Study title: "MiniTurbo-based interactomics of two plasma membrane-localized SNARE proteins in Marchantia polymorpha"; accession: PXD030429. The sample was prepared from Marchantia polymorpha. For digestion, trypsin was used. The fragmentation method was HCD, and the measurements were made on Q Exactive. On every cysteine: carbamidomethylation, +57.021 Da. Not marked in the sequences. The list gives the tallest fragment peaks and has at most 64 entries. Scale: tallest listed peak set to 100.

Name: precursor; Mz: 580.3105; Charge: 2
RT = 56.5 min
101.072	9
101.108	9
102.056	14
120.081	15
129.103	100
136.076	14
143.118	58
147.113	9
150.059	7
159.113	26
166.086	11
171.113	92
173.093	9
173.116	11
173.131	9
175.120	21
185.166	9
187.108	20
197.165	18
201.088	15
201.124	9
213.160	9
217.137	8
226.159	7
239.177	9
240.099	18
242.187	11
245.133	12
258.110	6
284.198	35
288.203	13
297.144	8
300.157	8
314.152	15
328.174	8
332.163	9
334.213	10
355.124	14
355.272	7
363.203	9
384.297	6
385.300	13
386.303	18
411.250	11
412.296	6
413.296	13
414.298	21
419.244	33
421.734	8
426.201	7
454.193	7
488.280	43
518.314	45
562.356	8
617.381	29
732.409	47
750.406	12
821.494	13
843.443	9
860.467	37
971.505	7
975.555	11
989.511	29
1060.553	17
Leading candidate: VAEQDVVMLR
Confidence: firm
Runners-up: none
PTMs: none
Molecular formula: C49H86N14O16S
Calculated monoisotopic mass: 1158.6067 Da
Bonds covered: 9 of 9
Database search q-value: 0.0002
Precursor neutral mass: 1158.606 Da
Order taken from the database: none
Assignments: imm(Q) 101.072 | imm(E) 102.056 | a2+ 143.118 | b2+ 171.113 | y1+ 175.120 | y2+ 288.203 | b3+ 300.157 | y3+ 419.244 | y7-H2O++ 421.734 | y4+ 518.314 | y5+ 617.381 | y6+ 732.409 | y7-NH3+ 843.443 | y7+ 860.467 | y8-H2O+ 971.505 | y8+ 989.511 | y9+ 1060.553